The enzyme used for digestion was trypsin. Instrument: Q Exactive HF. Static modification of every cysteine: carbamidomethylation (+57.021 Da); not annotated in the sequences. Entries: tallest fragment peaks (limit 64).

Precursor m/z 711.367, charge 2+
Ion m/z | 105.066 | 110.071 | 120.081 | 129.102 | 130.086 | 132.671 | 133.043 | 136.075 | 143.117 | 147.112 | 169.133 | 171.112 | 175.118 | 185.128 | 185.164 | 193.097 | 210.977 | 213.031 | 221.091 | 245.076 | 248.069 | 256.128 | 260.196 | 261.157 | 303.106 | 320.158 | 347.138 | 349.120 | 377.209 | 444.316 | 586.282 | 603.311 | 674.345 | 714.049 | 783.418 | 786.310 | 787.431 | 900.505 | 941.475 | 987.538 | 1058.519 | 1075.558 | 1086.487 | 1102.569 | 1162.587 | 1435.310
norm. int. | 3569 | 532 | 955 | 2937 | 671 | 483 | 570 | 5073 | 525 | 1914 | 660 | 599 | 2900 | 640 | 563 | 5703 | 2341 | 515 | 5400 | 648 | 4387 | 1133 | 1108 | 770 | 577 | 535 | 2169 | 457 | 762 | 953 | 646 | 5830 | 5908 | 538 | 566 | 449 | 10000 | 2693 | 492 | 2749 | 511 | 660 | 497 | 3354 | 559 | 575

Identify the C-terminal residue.
R, that is, arginine.

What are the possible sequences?
1) GYVDSIIAPETTR	confident, 99%

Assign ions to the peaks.
y(1) 175.118, y(3) 377.209, y(5) 603.311, y(6) 674.345, y(7) 787.431, y(8) 900.505, y(9) 987.538, y(10) 1102.569, b(2) 221.091, b(3) 320.158, y(5)-NH3 586.282, a(2) 193.097, int(IA) 185.128, immonium Y 136.075